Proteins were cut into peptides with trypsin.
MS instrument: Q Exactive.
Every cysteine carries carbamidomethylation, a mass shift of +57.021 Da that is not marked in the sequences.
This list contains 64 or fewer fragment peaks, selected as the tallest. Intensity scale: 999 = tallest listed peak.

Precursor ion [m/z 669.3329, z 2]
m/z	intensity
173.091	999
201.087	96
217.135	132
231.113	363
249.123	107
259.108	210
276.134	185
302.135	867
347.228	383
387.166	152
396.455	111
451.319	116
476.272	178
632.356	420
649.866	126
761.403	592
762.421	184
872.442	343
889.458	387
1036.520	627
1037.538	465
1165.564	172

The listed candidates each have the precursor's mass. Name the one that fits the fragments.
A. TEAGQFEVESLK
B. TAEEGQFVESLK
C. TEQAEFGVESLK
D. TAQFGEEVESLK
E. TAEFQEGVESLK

E. The number of matched b and y ions is 4 for A, 6 for B, 3 for C, 4 for D and 9 for E.

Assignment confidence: very strong
What each peak is: [(173.091, "b2+"), (201.087, "int. AE"), (276.134, "int. FQ"), (302.135, "b3+"), (347.228, "y3+"), (476.272, "y4+"), (632.356, "y6+"), (761.403, "y7+"), (872.442, "y8-NH3+"), (889.458, "y8+"), (1036.520, "y9+"), (1165.564, "y10+")]